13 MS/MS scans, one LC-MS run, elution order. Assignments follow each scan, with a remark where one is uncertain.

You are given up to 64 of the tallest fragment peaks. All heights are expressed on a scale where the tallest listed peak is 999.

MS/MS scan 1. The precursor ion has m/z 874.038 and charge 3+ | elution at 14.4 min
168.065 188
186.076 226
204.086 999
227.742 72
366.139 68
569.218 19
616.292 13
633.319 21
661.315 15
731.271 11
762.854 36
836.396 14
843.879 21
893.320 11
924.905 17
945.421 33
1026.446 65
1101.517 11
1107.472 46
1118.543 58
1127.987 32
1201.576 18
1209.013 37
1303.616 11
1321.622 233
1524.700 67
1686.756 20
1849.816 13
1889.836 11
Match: no confident match

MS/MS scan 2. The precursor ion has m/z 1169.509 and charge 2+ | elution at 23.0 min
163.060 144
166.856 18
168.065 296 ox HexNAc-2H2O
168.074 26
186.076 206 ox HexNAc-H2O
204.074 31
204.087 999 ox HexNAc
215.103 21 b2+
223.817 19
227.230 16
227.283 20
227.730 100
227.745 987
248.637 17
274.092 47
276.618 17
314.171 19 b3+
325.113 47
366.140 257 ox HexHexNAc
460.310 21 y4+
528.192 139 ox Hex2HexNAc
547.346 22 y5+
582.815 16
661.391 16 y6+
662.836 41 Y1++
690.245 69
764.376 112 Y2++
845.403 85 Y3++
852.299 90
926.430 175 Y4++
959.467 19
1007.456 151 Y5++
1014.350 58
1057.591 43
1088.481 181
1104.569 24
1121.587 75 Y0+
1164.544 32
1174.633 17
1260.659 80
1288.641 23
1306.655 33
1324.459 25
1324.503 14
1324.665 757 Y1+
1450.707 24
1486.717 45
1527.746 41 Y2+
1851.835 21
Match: VDVM(+15.99)N(+1216.42)STLVK
Estimated confidence: probable
Monoisotopic mass: 2337.0027 Da
Backbone bonds with an ion: 5 of 9

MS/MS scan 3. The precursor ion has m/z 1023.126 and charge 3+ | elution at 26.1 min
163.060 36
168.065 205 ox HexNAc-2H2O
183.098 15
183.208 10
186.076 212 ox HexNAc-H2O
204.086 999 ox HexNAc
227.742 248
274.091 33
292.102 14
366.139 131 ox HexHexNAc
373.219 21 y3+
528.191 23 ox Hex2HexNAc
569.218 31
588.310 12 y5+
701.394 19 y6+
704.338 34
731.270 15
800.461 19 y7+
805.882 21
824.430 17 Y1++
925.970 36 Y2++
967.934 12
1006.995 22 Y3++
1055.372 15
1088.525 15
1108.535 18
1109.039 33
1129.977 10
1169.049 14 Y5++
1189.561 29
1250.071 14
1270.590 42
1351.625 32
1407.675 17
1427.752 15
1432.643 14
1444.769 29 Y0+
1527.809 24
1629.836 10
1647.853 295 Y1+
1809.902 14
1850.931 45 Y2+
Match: ANSTGTLVITNPTR plus an N-glycan near 1623 Da; its composition is open
Estimated confidence: probable

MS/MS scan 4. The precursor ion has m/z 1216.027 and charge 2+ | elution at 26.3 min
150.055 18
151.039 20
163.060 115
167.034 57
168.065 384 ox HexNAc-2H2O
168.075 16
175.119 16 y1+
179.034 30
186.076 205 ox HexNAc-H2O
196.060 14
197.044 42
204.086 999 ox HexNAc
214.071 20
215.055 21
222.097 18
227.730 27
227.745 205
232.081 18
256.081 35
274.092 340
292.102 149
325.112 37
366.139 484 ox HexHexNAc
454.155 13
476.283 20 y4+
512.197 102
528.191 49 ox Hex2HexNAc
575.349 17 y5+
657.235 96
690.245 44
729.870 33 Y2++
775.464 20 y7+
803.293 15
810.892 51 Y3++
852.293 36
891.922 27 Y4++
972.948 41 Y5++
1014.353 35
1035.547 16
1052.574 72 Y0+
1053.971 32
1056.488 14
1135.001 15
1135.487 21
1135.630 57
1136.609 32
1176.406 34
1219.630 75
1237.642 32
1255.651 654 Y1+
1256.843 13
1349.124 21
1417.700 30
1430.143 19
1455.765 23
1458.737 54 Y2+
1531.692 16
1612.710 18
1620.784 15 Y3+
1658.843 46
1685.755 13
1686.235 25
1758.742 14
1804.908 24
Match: NYTVVLSTR, glycosylated (about 1378 Da of glycan, composition uncertain)
Estimated confidence: probable

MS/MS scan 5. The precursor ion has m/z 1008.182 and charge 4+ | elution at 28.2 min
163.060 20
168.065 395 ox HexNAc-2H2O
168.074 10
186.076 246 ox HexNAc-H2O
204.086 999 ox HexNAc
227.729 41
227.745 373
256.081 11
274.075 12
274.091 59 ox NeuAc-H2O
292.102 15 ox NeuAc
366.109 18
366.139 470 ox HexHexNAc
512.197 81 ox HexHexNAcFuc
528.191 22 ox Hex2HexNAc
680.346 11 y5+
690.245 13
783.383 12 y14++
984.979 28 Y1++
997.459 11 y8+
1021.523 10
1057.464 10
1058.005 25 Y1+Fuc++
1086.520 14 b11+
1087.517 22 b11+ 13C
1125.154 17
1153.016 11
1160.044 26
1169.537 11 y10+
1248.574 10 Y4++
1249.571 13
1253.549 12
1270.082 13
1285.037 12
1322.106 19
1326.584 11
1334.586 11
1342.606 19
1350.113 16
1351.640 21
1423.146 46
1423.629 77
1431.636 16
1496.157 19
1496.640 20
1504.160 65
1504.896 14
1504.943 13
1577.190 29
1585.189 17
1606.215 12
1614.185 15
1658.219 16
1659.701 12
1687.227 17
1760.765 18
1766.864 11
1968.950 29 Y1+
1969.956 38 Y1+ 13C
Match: ISPGKN(+2262.81)ATGMEVGWYR picked at isotope +1
Estimated confidence: probable
Monoisotopic mass: 4027.6761 Da
Backbone bonds with an ion: 4 of 15

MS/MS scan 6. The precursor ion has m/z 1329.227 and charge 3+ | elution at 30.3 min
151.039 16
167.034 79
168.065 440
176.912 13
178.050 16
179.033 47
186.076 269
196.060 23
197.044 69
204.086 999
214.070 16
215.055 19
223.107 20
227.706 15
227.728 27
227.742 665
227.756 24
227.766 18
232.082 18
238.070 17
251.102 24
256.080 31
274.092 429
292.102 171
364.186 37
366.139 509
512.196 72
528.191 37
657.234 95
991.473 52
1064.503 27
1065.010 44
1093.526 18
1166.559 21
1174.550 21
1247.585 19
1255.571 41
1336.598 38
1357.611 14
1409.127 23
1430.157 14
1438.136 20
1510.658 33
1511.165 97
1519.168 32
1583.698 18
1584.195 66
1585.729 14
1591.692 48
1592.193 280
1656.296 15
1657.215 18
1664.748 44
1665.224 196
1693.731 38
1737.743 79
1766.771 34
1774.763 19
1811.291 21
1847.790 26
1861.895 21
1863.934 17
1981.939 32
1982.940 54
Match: unidentified

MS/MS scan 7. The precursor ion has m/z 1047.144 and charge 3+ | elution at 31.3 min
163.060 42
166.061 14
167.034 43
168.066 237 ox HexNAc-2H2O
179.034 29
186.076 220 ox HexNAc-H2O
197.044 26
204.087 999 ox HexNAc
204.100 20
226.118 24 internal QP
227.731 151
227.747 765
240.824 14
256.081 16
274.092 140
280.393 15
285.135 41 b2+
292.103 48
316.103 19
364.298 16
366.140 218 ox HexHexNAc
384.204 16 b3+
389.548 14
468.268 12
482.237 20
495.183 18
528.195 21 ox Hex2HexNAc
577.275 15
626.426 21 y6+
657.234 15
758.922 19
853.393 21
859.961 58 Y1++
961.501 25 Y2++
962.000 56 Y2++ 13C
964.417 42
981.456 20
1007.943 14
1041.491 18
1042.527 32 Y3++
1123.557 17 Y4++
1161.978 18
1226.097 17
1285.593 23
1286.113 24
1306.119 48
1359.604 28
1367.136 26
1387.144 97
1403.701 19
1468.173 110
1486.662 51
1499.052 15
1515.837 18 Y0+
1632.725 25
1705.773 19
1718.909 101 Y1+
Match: FHVNYTQPLVAVK carrying about 1623 Da of N-glycan of unsettled composition, taking the precursor as the M+1 isotope peak
Estimated confidence: probable

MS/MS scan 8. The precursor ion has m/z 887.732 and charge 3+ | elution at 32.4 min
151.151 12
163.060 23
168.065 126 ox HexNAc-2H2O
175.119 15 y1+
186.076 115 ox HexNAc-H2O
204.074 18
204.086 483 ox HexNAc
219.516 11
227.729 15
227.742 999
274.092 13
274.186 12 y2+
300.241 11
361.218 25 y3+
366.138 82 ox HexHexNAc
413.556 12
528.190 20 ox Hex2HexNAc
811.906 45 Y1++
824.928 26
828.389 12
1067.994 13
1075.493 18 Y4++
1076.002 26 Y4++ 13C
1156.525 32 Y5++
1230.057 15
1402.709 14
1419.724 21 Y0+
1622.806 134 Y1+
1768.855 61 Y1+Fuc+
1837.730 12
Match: GETASLLC(+57.02)N(+1241.45)ISVR
Estimated confidence: probable
Monoisotopic mass: 2660.1733 Da
Backbone bonds with an ion: 3 of 12

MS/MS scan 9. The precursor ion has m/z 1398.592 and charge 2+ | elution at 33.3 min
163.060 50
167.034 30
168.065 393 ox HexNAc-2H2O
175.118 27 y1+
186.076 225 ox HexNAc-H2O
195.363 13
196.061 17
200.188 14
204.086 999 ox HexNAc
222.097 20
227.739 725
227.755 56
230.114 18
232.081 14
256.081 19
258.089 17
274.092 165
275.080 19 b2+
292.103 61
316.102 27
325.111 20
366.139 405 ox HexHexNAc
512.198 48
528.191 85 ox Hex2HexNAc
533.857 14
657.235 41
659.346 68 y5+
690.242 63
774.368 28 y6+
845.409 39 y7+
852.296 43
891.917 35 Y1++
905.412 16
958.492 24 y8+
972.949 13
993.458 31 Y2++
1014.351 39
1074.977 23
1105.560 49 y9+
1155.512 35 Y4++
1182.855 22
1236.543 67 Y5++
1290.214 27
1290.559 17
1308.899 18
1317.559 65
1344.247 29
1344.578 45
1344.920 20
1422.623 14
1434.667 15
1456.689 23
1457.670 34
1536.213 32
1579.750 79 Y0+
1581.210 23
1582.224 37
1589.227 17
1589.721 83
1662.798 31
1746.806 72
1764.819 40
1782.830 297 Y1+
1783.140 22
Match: NC(+57.02)SIFLADINQER, glycosylated (about 1216 Da of glycan, composition uncertain)
Estimated confidence: probable

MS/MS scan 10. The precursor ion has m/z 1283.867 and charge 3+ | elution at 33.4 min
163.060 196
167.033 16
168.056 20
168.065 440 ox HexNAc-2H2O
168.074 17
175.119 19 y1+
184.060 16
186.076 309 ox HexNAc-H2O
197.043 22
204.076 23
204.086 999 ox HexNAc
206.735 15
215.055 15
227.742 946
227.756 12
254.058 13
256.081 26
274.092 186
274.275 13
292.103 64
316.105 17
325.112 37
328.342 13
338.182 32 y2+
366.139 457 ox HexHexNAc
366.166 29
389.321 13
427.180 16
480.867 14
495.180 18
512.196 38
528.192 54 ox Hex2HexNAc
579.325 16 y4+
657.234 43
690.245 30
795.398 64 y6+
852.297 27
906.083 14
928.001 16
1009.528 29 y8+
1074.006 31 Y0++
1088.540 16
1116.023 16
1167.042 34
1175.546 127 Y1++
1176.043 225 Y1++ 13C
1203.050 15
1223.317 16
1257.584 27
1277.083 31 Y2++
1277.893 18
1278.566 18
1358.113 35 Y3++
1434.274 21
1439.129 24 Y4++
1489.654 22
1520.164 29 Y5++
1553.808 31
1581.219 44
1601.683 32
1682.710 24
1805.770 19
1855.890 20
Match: LEDFNYNNQTITDQIYR, glycosylated (about 1703 Da of glycan, composition uncertain)
Estimated confidence: probable

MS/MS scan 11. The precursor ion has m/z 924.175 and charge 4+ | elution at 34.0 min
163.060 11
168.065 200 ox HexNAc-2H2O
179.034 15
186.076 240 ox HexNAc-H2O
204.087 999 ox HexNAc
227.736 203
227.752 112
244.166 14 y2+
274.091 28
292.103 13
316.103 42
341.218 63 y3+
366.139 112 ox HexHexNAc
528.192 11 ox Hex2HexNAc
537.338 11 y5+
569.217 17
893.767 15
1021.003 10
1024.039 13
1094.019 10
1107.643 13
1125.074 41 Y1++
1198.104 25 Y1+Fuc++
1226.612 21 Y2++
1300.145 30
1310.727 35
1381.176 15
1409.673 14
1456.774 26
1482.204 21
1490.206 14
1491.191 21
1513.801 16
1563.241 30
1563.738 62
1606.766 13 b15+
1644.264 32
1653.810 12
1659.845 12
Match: VSVVNSTLAEAHWDPVPPK, glycosylated (about 1648 Da of glycan, composition uncertain)
Estimated confidence: probable

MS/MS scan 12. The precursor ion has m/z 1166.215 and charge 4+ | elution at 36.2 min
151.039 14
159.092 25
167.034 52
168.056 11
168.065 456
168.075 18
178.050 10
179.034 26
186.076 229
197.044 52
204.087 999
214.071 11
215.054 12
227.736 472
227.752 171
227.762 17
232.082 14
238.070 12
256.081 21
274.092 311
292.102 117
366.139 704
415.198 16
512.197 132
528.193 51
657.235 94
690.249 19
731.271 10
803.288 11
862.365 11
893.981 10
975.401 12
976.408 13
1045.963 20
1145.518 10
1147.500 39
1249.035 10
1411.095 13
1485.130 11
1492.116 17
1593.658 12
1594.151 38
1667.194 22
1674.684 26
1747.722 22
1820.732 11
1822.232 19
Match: no reliable match

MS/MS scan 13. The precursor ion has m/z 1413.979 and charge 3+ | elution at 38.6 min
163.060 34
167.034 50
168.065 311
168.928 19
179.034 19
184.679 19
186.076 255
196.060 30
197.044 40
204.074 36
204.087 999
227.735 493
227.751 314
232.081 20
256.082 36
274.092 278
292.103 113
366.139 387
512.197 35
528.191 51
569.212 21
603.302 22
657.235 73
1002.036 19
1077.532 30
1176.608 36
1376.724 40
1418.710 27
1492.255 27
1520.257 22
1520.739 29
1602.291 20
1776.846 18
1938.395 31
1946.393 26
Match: no reliable match

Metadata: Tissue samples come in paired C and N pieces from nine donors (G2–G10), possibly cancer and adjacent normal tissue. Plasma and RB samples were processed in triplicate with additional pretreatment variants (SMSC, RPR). Proteins digested either in solution (ISD) or by protein aggregation capture (PAC); optional plasma pretreatments coded SMSC and RPR; LC-MS/MS proteomics. Proteins were proteolysed with trypsin. Fragmentation mode: HCD.